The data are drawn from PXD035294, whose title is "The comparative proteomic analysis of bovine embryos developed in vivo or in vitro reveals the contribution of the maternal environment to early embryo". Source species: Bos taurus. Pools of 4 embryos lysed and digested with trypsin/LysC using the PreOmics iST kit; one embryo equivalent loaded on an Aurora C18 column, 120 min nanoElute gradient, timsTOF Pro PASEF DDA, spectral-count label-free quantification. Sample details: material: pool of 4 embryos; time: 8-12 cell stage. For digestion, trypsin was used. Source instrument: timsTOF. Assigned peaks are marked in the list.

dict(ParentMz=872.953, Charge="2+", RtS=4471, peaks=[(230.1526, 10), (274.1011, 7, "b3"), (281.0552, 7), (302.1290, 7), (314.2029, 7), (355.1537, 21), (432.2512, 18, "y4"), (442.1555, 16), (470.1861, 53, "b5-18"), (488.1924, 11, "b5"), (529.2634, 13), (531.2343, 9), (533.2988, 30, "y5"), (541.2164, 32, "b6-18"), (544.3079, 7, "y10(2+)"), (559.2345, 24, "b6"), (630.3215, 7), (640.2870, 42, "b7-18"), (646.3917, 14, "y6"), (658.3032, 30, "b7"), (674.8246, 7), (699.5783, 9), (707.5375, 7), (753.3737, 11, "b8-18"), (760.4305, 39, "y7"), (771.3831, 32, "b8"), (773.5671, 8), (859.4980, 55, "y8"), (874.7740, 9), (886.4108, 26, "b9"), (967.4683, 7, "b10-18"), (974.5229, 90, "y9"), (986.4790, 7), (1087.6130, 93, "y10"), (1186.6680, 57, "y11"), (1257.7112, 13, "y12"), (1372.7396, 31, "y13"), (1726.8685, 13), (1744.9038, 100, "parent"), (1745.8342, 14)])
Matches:
1. EGSVDAVLDVNLTGTVR (confidence 99%)
Molecular formula: C73H125N21O28
Calculated mass: 1743.9003 Da
Intensity explained: 83%
Backbone bonds with an ion: 11 of 16
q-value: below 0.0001
Order not fixed by the main ion series: E1-S3, G14-R17